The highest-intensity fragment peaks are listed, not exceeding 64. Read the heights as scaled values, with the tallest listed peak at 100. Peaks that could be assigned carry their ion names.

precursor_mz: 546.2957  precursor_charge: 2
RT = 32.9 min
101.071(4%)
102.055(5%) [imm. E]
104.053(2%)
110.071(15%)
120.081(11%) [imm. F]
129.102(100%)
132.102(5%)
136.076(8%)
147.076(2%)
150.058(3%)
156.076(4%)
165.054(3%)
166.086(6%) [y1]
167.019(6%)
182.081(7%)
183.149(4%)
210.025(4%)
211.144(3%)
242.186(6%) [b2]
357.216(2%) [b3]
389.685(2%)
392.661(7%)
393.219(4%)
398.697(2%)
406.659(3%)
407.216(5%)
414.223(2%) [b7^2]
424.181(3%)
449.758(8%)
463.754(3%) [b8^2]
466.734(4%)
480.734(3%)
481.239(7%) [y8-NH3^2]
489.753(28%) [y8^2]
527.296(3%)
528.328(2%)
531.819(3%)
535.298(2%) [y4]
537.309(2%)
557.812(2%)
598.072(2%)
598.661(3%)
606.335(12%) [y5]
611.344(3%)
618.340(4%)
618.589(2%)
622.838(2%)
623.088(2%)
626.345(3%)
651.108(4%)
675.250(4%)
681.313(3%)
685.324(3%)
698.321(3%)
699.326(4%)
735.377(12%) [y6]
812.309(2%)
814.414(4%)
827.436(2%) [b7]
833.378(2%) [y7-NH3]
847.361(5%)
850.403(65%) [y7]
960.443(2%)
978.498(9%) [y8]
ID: IKDEARNVF
Match probability: 0.99
Intensity explained: 38%; Protein: SRC kinase signaling inhibitor 1 (SRCIN1, Q9C0H9); Location: 232-240; Taxon: Homo sapiens; Neutral mass: 1090.577 Da; Stretches of unproven order: R6-N7

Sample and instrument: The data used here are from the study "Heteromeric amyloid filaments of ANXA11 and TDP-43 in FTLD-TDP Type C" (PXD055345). Material from Homo sapiens was analysed. Conditions of this sample: material: prefrontal cortex, sarkosyl-insoluble filament extract; clinical group: FTLD-TDP type C; extract: sarkosyl-insoluble, chymotrypsin digest; fraction: 1. Enzyme used for proteolysis: chymotrypsin. For these measurements the instrument was Q Exactive Plus and fragmentation was done by HCD.